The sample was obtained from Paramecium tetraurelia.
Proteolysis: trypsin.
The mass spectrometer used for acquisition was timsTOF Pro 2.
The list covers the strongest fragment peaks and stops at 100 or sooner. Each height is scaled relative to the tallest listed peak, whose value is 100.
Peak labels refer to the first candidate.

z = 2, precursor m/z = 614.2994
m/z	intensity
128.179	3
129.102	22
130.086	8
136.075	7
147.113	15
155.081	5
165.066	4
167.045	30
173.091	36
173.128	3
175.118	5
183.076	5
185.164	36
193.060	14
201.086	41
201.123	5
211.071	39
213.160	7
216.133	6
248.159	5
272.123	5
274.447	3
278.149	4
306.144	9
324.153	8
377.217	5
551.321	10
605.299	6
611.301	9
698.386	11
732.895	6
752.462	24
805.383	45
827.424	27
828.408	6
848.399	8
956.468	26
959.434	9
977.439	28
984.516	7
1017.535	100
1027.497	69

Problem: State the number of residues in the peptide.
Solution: 10 residues.

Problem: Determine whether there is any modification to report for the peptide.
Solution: Nope.

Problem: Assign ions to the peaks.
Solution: 147.113 [y1] | 551.321 [y4] | 698.386 [y5] | 827.424 [y6] | 956.468 [y7] | 1027.497 [y8] | 201.086 [b2] | 272.123 [b3] | 129.102 [y1-18] | 130.086 [y1-17] | 183.076 [b2-18] | 173.091 [a2] | 605.299 [prec-18^2+] | 136.075 [Y immonium]

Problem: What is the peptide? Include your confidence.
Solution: AEAEEFYQIK
ID confidence: 99%